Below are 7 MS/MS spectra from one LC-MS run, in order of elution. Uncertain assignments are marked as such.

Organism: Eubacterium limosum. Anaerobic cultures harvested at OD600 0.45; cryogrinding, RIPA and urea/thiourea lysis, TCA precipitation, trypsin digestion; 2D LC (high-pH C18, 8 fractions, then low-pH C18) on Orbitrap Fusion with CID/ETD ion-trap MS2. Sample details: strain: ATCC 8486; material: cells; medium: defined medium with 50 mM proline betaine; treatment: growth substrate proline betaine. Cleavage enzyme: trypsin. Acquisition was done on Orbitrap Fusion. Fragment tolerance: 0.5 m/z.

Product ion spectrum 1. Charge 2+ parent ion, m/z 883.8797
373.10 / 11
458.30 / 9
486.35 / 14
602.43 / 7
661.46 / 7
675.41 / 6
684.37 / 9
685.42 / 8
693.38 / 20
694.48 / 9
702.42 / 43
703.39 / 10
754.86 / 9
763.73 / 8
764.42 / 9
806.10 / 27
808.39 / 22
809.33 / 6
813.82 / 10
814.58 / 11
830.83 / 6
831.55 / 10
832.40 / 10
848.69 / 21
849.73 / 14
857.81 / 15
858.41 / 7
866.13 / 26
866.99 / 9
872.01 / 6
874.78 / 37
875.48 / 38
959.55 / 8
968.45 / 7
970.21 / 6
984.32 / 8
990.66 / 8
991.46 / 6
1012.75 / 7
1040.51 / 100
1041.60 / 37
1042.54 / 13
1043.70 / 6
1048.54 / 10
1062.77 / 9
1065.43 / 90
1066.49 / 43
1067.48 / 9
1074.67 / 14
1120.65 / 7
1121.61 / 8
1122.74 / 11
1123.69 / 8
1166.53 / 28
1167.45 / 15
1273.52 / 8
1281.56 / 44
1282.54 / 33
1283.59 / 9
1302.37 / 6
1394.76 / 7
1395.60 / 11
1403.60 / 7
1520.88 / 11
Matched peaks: 458.30 a5, 486.35 b5, 675.41 y7-H2O, 684.37 b7-H2O, 693.38 y7, 694.48 y7 M+1, 702.42 b7, 703.39 b7 M+1, 808.39 y8, 809.33 y8 M+1, 848.69 y16²⁺, 874.78 p-H2O²⁺, 959.55 b9, 968.45 y9, 1048.54 y10-NH3, 1065.43 y10, 1066.49 y10 M+1, 1074.67 b10, 1166.53 y11, 1167.45 y11 M+1, 1281.56 y12, 1282.54 y12 M+1, 1394.76 y13, 1403.60 b14
Candidate peptides:
1. AGIMIDTPC[Carbamidomethyl]N[Deamidated]GNGTC[Carbamidomethyl]GK 95%
Calculated monoisotopic mass: 1765.7433 Da | Neutral mass: 1765.745 Da | Order taken from the database: G2-M4, G11-T14, C15-K17

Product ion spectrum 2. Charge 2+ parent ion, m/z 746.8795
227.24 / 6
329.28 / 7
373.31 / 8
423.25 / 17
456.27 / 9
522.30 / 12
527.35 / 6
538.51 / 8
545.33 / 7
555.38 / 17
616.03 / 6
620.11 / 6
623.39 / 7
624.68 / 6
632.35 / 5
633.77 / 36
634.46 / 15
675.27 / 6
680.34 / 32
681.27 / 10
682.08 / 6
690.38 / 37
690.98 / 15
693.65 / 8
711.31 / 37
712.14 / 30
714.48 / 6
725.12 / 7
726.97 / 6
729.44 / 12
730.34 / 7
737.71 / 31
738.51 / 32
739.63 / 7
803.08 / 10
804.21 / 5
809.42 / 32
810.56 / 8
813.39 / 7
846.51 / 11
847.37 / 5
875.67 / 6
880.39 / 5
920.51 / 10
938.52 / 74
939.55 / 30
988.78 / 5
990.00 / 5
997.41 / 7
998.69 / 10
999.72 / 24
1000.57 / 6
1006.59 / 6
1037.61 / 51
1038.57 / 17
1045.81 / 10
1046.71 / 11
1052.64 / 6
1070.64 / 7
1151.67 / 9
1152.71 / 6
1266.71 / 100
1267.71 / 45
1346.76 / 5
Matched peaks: 227.24 b2, 423.25 y3, 456.27 b4, 522.30 y4, 527.35 a5, 555.38 b5, 623.39 y5, 633.77 y11²⁺, 680.34 y6, 681.27 y6 M+1, 690.38 y12²⁺, 737.71 p-H2O²⁺, 809.42 y7, 810.56 y7 M+1, 813.39 b7, 920.51 y8-H2O, 938.52 y8, 939.55 y8 M+1, 1037.61 y9, 1038.57 y9 M+1, 1052.64 b10-H2O, 1070.64 b10, 1151.67 y10, 1152.71 y10 M+1, 1266.71 y11, 1267.71 y11 M+1, 1346.76 b12
Candidate peptides:
1. LLN[Deamidated]NVEEGTVFEK 50%
2. LLNN[Deamidated]VEEGTVFEK 45%
The peaks do not settle the modification site.
Neutral mass: 1491.744 Da

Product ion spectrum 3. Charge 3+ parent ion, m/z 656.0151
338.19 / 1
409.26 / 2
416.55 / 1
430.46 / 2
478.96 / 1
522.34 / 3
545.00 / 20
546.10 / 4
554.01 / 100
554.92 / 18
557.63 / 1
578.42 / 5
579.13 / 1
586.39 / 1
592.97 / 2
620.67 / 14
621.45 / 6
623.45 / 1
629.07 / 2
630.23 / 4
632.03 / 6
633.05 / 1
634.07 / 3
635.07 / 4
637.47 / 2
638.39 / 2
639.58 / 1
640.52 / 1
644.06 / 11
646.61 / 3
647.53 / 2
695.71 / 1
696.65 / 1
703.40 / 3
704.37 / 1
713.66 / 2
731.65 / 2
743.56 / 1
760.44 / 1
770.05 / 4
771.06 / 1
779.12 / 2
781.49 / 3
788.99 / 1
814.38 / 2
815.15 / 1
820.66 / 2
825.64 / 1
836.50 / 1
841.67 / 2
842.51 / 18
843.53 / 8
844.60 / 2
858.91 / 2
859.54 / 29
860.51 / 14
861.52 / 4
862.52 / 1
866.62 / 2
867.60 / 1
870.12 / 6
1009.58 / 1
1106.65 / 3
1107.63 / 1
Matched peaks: 409.26 y3, 522.34 y4, 545.00 y10-H2O²⁺, 554.01 y10²⁺, 632.03 y12²⁺, 703.40 b6, 704.37 b6 M+1, 770.05 b15-H2O²⁺, 781.49 y7, 842.51 b8-NH3, 843.53 b8-NH3 M+1, 859.54 b8, 860.51 b8 M+1, 1106.65 y10, 1107.63 y10 M+1
Candidate peptides:
1. YLLNAQGVPPMGTTIAYR isolated at M+1 99%
Calculated monoisotopic mass: 1964.0190 Da | Neutral mass: 1965.023 Da (M+1 peak) | Order taken from the database: Y1-Q6, G7-V8, P9-M11, G12-T14, A16-R18

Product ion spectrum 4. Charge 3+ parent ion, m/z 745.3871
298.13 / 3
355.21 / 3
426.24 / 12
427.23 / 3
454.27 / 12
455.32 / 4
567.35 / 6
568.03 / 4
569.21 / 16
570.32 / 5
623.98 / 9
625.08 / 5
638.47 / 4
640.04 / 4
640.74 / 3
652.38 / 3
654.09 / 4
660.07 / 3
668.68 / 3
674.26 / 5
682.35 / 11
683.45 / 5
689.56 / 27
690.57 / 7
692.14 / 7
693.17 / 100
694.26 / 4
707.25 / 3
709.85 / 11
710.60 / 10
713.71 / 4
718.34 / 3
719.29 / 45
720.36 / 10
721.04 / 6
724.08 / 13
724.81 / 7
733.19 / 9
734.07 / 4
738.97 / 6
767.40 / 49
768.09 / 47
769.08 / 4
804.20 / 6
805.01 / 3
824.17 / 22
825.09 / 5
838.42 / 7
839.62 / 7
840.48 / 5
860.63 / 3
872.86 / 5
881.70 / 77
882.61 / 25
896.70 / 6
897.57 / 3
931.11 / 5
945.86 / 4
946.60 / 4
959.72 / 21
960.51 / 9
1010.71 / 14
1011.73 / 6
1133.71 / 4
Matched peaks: 298.13 b2-H2O, 355.21 b3-H2O, 454.27 b4-H2O or y12-H2O³⁺, 567.35 y10²⁺, 569.21 b5-H2O, 570.32 b5-H2O M+1, 623.98 y11²⁺, 682.35 b6-H2O or b13-H2O²⁺, 689.56 y12²⁺, 733.19 b14-H2O²⁺ or y6-H2O, 767.40 y14²⁺, 824.17 y15²⁺, 881.70 y16²⁺, 931.11 y17²⁺, 959.72 y18²⁺, 1133.71 y10
Candidate peptides:
1. EWGVDLGVMLPIATNPHQQK isolated at M+1 99%
Calculated monoisotopic mass: 2232.1361 Da | Neutral mass: 2233.139 Da (M+1 peak) | Order taken from the database: E1-W2, G7-V8, P11-K20

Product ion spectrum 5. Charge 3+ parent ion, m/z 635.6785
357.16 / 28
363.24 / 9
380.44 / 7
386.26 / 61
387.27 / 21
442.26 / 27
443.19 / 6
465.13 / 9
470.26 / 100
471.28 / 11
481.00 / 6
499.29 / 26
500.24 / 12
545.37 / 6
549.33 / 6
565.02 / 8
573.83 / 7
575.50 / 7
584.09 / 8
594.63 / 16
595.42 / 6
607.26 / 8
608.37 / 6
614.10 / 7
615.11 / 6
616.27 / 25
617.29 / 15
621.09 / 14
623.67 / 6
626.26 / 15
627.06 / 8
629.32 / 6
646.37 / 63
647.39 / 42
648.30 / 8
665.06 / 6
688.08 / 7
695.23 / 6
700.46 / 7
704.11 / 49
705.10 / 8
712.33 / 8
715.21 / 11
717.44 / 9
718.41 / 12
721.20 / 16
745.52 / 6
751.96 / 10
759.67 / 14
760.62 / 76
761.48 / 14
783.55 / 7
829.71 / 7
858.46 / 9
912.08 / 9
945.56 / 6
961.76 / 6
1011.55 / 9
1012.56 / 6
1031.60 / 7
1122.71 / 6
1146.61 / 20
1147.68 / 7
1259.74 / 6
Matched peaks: 363.24 b3, 380.44 y6²⁺, 386.26 y3, 387.27 y3 M+1, 499.29 y4, 500.24 y4 M+1, 565.02 b11-H2O²⁺, 573.83 b11²⁺, 646.37 y5, 700.46 b7-NH3, 704.11 b13²⁺, 717.44 b7, 760.62 b14²⁺, 1031.60 b10, 1146.61 b11, 1147.68 b11 M+1, 1259.74 b12
Candidate peptides:
1. TFNLAGLQVSN[Deamidated]IFIPNR 40%
2. TFN[Deamidated]LAGLQVSNIFIPNR 30%
3. TFNLAGLQ[Deamidated]VSNIFIPNR 25%
The peaks do not settle the modification site.
Neutral mass: 1904.014 Da

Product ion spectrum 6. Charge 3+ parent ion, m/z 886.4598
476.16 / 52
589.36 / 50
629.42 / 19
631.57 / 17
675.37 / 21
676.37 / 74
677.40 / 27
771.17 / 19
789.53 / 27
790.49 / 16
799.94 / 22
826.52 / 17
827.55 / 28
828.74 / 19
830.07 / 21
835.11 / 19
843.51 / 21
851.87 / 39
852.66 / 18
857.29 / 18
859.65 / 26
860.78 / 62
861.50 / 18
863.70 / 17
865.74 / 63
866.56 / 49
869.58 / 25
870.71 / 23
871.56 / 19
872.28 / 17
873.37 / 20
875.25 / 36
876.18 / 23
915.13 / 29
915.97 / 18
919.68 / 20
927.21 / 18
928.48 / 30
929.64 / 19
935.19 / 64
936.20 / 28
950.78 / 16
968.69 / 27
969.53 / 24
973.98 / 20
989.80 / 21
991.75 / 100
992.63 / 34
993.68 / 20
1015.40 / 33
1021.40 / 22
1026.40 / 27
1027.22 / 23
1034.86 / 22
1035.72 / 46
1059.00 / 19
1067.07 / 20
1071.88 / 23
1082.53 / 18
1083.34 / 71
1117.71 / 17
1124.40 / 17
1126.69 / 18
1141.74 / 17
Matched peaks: 476.16 y4, 589.36 y5, 629.42 b6, 676.37 y6, 677.40 y6 M+1, 771.17 b15²⁺, 789.53 y7, 790.49 y7 M+1, 835.11 b17²⁺, 843.51 y8-NH3, 860.78 y8, 865.74 y17²⁺, 915.13 y18²⁺, 928.48 b9, 929.64 b9 M+1, 935.19 b19²⁺, 991.75 b20²⁺, 1015.40 y20²⁺, 1071.88 y21²⁺, 1117.71 y11
Candidate peptides:
1. SSDLLLSLVNELNAAGAEAISIN[Deamidated]GER 85%
Calculated monoisotopic mass: 2656.3556 Da | Neutral mass: 2656.358 Da | Order taken from the database: S1-L5, S7-L8, N10-A15, G16-A17, N23-R26

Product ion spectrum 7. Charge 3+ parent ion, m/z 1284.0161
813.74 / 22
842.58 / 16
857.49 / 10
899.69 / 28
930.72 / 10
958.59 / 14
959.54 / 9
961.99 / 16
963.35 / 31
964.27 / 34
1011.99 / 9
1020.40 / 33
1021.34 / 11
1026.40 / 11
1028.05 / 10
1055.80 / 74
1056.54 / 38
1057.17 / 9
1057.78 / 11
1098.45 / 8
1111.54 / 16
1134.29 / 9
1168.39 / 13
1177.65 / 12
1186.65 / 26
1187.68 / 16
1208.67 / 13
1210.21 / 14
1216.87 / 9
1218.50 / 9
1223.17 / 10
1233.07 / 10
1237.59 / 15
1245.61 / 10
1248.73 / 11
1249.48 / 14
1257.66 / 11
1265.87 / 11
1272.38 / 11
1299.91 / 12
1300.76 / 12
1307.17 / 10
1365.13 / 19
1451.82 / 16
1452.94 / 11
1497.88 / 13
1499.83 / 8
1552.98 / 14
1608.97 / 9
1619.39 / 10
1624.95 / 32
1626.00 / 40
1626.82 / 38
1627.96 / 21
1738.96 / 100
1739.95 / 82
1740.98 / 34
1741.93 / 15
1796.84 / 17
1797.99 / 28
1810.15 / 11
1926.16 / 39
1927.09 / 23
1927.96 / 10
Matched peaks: 857.49 y8, 958.59 y9, 959.54 y9 M+1, 961.99 y18²⁺, 963.35 b17²⁺, 1020.40 b18²⁺, 1055.80 b19²⁺, 1111.54 y21²⁺, 1186.65 y11, 1187.68 y11 M+1, 1497.88 b13, 1624.95 y15, 1626.00 y15 M+1, 1738.96 y16, 1739.95 y16 M+1, 1796.84 b16
Candidate peptides:
1. FLNQPENIVSELLEGLELANPDIIEVTGNNLVVNK isolated at M+2 85%
Calculated monoisotopic mass: 3847.0255 Da | Neutral mass: 3849.026 Da (M+2 peak) | Order taken from the database: F1-L13, G15-L16, P21-I24, E25-V26, G28-K35